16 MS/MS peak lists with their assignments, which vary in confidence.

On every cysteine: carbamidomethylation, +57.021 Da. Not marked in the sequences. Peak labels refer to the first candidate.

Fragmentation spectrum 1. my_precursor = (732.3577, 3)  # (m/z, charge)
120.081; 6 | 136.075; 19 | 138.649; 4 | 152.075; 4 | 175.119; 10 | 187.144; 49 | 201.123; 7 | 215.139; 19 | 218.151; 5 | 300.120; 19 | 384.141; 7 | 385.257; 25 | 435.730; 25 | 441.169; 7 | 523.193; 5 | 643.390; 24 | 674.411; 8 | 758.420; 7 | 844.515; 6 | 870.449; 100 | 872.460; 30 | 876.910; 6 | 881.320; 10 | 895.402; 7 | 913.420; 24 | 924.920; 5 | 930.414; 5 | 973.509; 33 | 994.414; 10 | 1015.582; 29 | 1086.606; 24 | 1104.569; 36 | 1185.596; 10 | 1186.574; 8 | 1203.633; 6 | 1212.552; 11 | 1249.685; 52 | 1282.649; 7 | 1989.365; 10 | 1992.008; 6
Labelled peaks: {"y1": 175.119, "y3": 385.257, "y7": 870.449, "y7++": 435.730, "y10": 1185.596, "y11": 1282.649, "b8": 913.420, "b8-H2O": 895.402, "PSD internal": 300.120, "immonium F": 120.081}
Possible peptides:
1. VFHQGESQPSDLPCLDPLR (90%)
Calculated mass: 2194.0477 Da
Error: +1.6 ppm
Intensity explained: 34%

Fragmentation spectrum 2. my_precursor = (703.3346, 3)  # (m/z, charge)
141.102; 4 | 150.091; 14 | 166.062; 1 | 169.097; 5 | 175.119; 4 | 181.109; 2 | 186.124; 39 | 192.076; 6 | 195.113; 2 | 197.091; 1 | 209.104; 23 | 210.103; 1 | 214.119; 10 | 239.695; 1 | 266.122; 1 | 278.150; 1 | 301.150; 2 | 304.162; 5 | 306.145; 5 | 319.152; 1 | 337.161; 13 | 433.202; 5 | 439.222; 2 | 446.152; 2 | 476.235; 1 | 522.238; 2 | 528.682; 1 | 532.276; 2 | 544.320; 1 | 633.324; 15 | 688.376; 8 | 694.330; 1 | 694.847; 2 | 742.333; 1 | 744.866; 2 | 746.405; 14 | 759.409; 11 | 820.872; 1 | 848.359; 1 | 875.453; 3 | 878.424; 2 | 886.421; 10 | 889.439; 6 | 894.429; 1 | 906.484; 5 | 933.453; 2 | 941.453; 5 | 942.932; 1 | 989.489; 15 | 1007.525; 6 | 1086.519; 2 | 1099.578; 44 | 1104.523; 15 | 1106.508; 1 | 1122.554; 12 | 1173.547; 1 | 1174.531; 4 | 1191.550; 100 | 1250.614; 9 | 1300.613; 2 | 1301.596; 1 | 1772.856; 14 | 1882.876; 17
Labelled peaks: {"y5": 544.320, "y7": 688.376, "y8": 759.409, "y9": 906.484, "y10": 1007.525, "y11": 1122.554, "y12": 1250.614, "y13++": 694.330, "y14++": 744.866, "y17++": 886.421, "b2": 209.104, "b3": 337.161, "y9-NH3": 889.439, "y18-NH3": 1882.876, "y18-H2O++": 941.453, "b3-H2O": 319.152, "a2": 181.109}
Possible peptides:
1. AHQPADTHQDTFAGSAANRI (99%)
Calculated mass: 2106.9831 Da
Error: -0.5 ppm
Intensity explained: 27%

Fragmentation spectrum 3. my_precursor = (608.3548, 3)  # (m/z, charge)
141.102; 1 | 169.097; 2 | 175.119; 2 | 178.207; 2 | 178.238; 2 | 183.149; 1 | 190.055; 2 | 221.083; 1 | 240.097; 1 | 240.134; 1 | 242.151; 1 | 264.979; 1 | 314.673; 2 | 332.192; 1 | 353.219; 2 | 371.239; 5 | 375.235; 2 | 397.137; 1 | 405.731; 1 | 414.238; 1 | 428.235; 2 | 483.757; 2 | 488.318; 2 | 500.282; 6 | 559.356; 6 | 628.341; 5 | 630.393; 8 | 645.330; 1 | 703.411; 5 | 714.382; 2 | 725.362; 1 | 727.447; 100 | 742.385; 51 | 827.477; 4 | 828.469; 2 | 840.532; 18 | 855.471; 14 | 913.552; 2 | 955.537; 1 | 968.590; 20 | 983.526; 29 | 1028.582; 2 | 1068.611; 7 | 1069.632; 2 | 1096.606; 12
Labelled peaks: {"y1": 175.119, "y3": 375.235, "y4": 488.318, "y5": 559.356, "y6": 630.393, "y7": 727.447, "y8": 840.532, "y9": 968.590, "b3": 371.239, "b4": 500.282, "b5": 628.341, "b5++": 314.673, "b6": 742.385, "b7": 855.471, "b7++": 428.235, "b8": 983.526, "b9": 1096.606, "b6-NH3": 725.362, "b8-NH3++": 483.757, "a7": 827.477, "a8": 955.537, "a9": 1068.611, "PA-CO internal": 141.102, "PA internal": 169.097, "PAA internal": 240.134, "IQ internal": 242.151, "LPAA internal": 353.219}
Possible peptides:
1. RTIEQNIQLPAALLSR (99%)
Calculated mass: 1822.0425 Da
Error: +0.0 ppm
Intensity explained: 91%

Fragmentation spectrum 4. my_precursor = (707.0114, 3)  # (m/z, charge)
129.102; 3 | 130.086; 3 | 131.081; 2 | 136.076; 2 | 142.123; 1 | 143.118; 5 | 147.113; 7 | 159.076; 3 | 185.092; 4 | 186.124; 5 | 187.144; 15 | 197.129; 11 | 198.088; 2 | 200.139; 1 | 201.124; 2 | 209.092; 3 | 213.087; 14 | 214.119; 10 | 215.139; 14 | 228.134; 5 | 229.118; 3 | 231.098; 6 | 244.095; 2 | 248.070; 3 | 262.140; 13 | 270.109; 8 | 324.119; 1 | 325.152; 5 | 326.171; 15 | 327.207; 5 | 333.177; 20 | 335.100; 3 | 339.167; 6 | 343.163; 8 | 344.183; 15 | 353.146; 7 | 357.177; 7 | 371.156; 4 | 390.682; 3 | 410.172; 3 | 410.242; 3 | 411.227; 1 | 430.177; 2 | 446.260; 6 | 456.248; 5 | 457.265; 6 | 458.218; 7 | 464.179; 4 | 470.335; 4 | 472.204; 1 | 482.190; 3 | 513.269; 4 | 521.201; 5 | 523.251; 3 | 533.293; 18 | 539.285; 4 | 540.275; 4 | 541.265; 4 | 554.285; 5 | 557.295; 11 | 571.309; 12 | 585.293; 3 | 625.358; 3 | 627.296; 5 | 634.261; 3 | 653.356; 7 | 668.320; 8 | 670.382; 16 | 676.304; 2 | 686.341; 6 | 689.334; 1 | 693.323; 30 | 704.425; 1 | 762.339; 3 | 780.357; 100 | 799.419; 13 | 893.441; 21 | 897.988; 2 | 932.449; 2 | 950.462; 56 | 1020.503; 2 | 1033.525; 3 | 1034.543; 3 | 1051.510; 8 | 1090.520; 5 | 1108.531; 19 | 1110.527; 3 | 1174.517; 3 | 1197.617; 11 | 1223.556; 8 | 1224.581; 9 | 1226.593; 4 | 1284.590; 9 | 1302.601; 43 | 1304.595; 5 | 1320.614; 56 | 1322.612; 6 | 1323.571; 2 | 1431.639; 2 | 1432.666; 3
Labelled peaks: {"y1": 147.113, "y2": 262.140, "y3": 333.177, "y4": 446.260, "y5": 533.293, "y6": 693.323, "y7": 780.357, "y7++": 390.682, "y8": 893.441, "y9": 950.462, "y10": 1051.510, "y11": 1108.531, "y12": 1223.556, "y13": 1320.614, "b2": 215.139, "b3": 344.183, "b4": 457.265, "b5": 571.309, "b6": 670.382, "b7": 799.419, "b12": 1226.593, "y1-H2O": 129.102, "y1-NH3": 130.086, "y6-NH3": 676.304, "y7-H2O": 762.339, "y9-H2O": 932.449, "y11-H2O": 1090.520, "y13-H2O": 1302.601, "y14-H2O": 1431.639, "b2-H2O": 197.129, "b3-H2O": 326.171, "b5-NH3": 554.285, "b6-NH3": 653.356, "a2": 187.144, "GT-CO internal": 131.081, "GT internal": 159.076, "PD-CO internal": 185.092, "NV-CO internal": 186.124, "LN-CO internal": 200.139, "LS internal": 201.124, "PD internal": 213.087, "NV internal": 214.119, "LN internal": 228.134, "VE internal": 229.118, "TE internal": 231.098, "SC internal": 248.070, "PDG internal": 270.109, "NVE-H2O internal": 325.152, "SCS internal": 335.100, "ELN-H2O internal": 339.167, "NVE internal": 343.163, "ELN internal": 357.177, "PDGT internal": 371.156, "ELNV internal": 456.248, "PDGTGL internal": 541.265}
Possible peptides:
1. ITELNVEPDGTGLSCSLADK (99%)
Calculated mass: 2118.0151 Da
Error: -1.3 ppm
Intensity explained: 79%

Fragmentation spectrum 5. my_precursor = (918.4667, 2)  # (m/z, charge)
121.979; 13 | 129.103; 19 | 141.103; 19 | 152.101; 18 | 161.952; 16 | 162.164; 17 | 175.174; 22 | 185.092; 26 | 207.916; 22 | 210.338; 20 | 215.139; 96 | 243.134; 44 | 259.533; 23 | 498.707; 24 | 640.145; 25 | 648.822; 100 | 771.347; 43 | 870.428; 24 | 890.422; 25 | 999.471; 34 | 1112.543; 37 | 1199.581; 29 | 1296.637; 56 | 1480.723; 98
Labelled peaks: {"y7": 771.347, "y8": 870.428, "y9": 999.471, "y10": 1112.543, "y11": 1199.581, "y12": 1296.637, "y12++": 648.822, "y14": 1480.723, "b2": 243.134, "y1-H2O": 129.103, "a2": 215.139, "PS internal": 185.092}
Possible peptides:
1. EILPSPSIEVAEYSSSK (99%)
Calculated mass: 1834.9200 Da
Error: -0.6 ppm
Intensity explained: 71%

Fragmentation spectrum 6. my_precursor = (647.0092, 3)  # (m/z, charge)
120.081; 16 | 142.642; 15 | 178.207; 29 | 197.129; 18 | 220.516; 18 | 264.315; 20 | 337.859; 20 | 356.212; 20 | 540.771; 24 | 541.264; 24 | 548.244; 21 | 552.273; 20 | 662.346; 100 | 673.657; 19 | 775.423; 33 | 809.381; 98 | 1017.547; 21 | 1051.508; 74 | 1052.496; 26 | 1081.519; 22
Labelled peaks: {"y6": 662.346, "y7": 775.423, "y9": 1017.547, "b5": 552.273, "b7": 809.381, "b9": 1051.508}
Possible peptides:
1. HATLEEQIEILTAVESR (90%)
Calculated mass: 1938.0058 Da
Error: -0.0 ppm
Intensity explained: 54%

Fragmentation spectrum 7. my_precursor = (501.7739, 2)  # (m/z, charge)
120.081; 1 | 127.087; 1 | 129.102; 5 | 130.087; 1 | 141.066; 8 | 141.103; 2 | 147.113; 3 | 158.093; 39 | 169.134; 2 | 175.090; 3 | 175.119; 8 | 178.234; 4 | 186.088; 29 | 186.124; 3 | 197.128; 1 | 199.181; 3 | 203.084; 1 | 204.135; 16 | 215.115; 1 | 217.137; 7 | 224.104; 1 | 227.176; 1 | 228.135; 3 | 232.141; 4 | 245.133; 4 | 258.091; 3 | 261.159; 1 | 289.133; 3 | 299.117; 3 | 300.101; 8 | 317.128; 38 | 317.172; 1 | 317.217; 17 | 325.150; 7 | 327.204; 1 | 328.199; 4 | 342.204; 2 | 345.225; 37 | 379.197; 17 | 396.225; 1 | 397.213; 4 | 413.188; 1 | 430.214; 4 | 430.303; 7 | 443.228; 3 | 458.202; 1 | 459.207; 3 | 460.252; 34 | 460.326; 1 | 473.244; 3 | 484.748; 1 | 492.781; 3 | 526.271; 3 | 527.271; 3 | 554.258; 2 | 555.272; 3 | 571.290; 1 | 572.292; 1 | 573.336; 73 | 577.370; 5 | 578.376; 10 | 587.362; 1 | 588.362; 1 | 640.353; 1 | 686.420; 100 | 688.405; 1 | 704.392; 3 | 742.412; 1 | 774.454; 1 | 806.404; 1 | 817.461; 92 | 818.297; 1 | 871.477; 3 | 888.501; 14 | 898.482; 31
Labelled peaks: {"y1": 175.119, "y2": 232.141, "y3": 345.225, "y4": 460.252, "y5": 573.336, "y6": 686.420, "y7": 817.461, "y8": 888.501, "b2": 186.088, "b3": 317.128, "b4": 430.214, "y2-NH3": 215.115, "y3-NH3": 328.199, "y4-NH3": 443.228, "y8-NH3": 871.477, "b3-H2O": 299.117, "b3-NH3": 300.101, "b4-NH3": 413.188, "b5-NH3": 526.271, "a2": 158.093, "a3": 289.133, "AM-CO internal": 175.090, "LI-CO internal": 199.181, "AM internal": 203.084, "ML-CO internal": 217.137, "LI internal": 227.176, "ML internal": 245.133, "LID internal": 342.204, "MLID internal": 473.244}
Possible peptides:
1. NAMLIDLGR (99%)
Calculated mass: 1001.5328 Da
Error: +0.4 ppm
Intensity explained: 73%

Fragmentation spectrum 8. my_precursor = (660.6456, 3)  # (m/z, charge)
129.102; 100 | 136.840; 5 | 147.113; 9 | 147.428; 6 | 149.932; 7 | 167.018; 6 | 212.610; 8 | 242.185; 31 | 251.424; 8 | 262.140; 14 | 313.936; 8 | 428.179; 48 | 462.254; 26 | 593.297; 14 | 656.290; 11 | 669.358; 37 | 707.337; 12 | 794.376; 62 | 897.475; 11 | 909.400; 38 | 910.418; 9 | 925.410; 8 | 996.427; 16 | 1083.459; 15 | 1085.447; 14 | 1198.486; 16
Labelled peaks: {"y1": 147.113, "y2": 262.140, "y4": 462.254, "y5": 593.297, "y6": 707.337, "y7": 794.376, "y8": 909.400, "y9": 996.427, "y10": 1083.459, "y11": 1198.486, "y12++": 656.290, "b2": 242.185, "b6": 669.358, "b8": 897.475, "y1-H2O": 129.102, "y17-NH3++": 925.410, "PTND internal": 428.179}
Possible peptides:
1. LKPTNDIDSSDSNMSLDK (99%)
Calculated mass: 1978.9154 Da
Error: -0.2 ppm
Intensity explained: 87%

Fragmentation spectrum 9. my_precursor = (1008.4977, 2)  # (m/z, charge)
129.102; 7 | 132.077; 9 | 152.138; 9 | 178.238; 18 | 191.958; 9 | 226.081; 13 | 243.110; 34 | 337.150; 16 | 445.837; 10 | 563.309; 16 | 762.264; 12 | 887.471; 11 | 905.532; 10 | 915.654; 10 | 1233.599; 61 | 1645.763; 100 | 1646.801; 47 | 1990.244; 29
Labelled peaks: {"y5": 563.309, "y12": 1233.599, "y16": 1645.763, "b2": 243.110, "y1-H2O": 129.102, "b2-NH3": 226.081}
Possible peptides:
1. NQKPDLSPQATSADLDTSK (60%)

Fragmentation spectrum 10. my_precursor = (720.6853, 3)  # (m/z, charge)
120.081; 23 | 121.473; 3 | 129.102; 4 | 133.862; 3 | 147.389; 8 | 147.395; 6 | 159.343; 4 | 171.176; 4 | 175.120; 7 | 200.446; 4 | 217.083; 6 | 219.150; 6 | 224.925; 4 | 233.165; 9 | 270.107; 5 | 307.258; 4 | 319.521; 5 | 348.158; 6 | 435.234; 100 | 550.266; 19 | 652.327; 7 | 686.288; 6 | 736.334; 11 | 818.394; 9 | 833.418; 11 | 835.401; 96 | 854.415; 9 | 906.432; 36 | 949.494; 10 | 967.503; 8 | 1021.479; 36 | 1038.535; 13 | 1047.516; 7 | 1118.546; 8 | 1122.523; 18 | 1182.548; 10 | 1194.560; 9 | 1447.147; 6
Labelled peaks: {"y1": 175.120, "y3": 435.234, "y4": 550.266, "y7": 835.401, "y8": 906.432, "y10": 1122.523, "b6": 652.327, "b8": 854.415, "b9": 967.503, "b10": 1038.535, "b9-H2O": 949.494, "TD internal": 217.083}
Possible peptides:
1. VVCHGVTTIATDADGIDPYR (90%)
Calculated mass: 2159.0317 Da
Error: +1.1 ppm
Intensity explained: 61%

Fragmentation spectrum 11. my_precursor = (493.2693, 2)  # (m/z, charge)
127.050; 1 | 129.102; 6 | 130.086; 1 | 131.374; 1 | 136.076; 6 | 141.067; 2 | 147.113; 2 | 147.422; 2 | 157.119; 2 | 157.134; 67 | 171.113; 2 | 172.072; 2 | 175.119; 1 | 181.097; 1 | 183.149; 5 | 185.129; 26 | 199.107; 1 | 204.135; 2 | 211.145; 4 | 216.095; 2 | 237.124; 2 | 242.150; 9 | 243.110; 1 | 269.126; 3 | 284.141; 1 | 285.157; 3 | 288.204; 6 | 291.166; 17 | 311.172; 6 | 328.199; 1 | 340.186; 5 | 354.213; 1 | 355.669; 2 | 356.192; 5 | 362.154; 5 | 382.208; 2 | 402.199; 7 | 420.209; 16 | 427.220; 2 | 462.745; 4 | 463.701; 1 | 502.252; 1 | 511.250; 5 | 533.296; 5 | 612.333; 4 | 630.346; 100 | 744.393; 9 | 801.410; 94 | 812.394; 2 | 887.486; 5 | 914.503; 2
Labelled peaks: {"y1": 147.113, "y2": 204.135, "y3": 291.166, "y4": 420.209, "y5": 533.296, "y6": 630.346, "y7": 744.393, "y8": 801.410, "y9": 914.503, "b2": 185.129, "b3": 242.150, "b4": 356.192, "y1-H2O": 129.102, "y1-NH3": 130.086, "y4-H2O": 402.199, "y6-H2O": 612.333, "a2": 157.134, "a4": 328.199, "LG internal": 171.113, "GN internal": 172.072, "PI-CO internal": 183.149, "PI internal": 211.145, "GNP internal": 269.126, "LGN internal": 285.157, "PIE internal": 340.186, "LGNP internal": 382.208, "PIES internal": 427.220}
Possible peptides:
1. ALGNPIESGK (99%)
Calculated mass: 984.5240 Da
Error: +0.0 ppm
Intensity explained: 86%

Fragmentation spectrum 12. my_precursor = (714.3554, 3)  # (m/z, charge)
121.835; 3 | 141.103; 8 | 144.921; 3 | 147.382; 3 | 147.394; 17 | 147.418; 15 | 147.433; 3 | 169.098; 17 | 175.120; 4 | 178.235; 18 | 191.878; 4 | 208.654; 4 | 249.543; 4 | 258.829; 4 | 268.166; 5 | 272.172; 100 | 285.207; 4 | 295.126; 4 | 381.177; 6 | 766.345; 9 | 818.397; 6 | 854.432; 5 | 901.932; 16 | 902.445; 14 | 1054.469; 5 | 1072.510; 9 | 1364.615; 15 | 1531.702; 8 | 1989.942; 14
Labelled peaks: {"y1": 175.120, "y2": 272.172, "y10": 1072.510, "y18++": 901.932, "b3": 268.166, "AP-CO internal": 141.103, "AP internal": 169.098, "PAPD internal": 381.177}
Possible peptides:
1. VAPAPAPADAHAPDHAPAPDPR (60%)

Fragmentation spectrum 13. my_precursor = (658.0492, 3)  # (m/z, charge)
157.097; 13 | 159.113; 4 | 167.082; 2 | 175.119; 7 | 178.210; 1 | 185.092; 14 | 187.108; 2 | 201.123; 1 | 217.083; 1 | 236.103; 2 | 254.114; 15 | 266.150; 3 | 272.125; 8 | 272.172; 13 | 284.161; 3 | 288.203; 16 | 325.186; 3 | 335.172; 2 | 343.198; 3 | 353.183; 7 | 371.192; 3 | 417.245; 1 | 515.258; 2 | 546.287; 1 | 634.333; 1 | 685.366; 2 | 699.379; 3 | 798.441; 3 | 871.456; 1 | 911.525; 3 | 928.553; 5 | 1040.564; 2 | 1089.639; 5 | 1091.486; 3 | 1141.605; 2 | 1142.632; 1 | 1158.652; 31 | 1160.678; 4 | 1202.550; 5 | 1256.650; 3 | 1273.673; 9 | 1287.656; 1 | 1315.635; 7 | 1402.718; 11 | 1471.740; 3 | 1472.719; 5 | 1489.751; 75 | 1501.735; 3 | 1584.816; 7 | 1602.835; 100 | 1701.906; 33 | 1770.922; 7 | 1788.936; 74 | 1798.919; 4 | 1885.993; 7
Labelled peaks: {"y1": 175.119, "y2": 272.172, "y5": 515.258, "y7": 699.379, "b11": 1089.639, "b12": 1160.678}
Possible peptides:
1. ELLARPPALGAALALAGDPR (90%)
Calculated mass: 1971.1265 Da
Error: -0.4 ppm
Intensity explained: 6%

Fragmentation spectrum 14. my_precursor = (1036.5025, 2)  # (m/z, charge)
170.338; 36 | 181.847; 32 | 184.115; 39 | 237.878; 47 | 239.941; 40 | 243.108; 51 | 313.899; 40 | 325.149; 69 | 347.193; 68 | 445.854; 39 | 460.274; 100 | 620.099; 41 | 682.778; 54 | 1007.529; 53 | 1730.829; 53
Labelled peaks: {"y3": 347.193, "y4": 460.274, "y9": 1007.529, "y15": 1730.829, "b2": 243.108, "b3-NH3": 325.149}
Possible peptides:
1. QNVFDDFQAAAEYLIAEK (90%)
Calculated mass: 2070.9898 Da
Error: +0.3 ppm
Intensity explained: 52%

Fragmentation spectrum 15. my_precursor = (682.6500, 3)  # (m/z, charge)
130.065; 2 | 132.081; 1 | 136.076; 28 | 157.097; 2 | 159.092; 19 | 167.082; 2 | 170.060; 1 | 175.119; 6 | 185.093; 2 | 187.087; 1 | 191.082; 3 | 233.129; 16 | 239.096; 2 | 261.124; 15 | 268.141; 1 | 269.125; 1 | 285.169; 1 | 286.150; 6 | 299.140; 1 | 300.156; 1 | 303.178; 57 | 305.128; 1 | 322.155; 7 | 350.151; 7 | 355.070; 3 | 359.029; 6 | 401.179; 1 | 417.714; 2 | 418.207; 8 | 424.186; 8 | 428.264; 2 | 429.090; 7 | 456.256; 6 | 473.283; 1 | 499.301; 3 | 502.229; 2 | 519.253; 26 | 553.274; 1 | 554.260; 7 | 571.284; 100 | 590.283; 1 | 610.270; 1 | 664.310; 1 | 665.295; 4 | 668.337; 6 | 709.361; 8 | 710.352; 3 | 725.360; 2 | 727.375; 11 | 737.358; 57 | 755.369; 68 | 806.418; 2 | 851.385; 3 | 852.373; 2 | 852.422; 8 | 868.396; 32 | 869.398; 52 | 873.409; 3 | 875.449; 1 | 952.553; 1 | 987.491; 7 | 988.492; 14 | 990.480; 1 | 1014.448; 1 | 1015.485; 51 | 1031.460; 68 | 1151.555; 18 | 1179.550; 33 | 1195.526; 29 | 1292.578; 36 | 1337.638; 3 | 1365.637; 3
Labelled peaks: {"y1": 175.119, "y2": 303.178, "y3": 418.207, "y4": 519.253, "y6": 868.396, "y7": 1031.460, "b2": 286.150, "b4": 456.256, "b5": 571.284, "b6": 668.337, "b7": 755.369, "b8": 852.422, "b9": 1015.485, "y2-H2O": 285.169, "y3-NH3": 401.179, "y4-NH3": 502.229, "y5-H2O": 664.310, "y5-NH3": 665.295, "b2-H2O": 268.141, "b2-NH3": 269.125, "b5-H2O": 553.274, "b5-NH3": 554.260, "b7-H2O": 737.358, "b8-H2O++": 417.714, "a4": 428.264, "a7": 727.375, "a9": 987.491, "PS-CO internal": 157.097, "PS-H2O internal": 167.082, "PS internal": 185.093, "PY-CO internal": 233.129, "PY internal": 261.124, "EGI internal": 300.156, "YW-CO internal": 322.155, "YW internal": 350.151, "PYY internal": 424.186, "PYYW internal": 610.270, "immonium Y": 136.076, "immonium W": 159.092}
Possible peptides:
1. REGIDPSPYYWYTDQR (99%)
Calculated mass: 2044.9279 Da
Error: +0.1 ppm
Intensity explained: 72%

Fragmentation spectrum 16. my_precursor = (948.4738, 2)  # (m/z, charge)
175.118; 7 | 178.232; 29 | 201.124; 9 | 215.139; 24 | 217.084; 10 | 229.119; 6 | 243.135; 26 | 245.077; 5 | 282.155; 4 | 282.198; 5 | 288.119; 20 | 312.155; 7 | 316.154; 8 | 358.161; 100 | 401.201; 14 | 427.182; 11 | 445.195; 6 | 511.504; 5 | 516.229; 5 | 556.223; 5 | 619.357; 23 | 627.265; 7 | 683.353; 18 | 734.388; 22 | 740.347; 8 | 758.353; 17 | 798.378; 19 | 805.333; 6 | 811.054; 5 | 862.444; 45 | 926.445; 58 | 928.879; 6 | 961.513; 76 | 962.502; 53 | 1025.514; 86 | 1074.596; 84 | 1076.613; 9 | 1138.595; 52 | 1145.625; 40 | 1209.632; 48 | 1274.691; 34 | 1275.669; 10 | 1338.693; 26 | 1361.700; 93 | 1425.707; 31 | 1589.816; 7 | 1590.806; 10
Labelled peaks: {"y1": 175.118, "y5": 683.353, "y6": 798.378, "y7": 926.445, "y8": 1025.514, "y9": 1138.595, "y10": 1209.632, "y11": 1338.693, "y12": 1425.707, "b2": 243.135, "b3": 358.161, "b7": 758.353, "y5-CH4SO": 619.357, "y6-CH4SO": 734.388, "y7-CH4SO": 862.444, "y8-CH4SO": 961.513, "y9-CH4SO": 1074.596, "y12-CH4SO": 1361.700, "y14-CH4SO": 1589.816, "b7-H2O": 740.347, "a2": 215.139, "LS internal": 201.124, "SE internal": 217.084, "DL internal": 229.119, "ED internal": 245.077, "SEA internal": 288.119, "DLS internal": 316.154, "LSEA internal": 401.201, "EDLS internal": 445.195, "y14-CH4SO 13C": 1590.806}
Possible peptides:
1. LEDLSEAIVQDFTLM(+15.99)R (99%)
Calculated mass: 1894.9346 Da
Error: -0.8 ppm
Intensity explained: 80%

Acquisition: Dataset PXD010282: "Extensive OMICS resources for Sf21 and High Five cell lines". Species listed for the study: Spodoptera frugiperda and Trichoplusia ni. The enzyme used for digestion was trypsin. These are deconvoluted peaks, so an ion of higher charge, the precursor included, can appear at its 1+ m/z.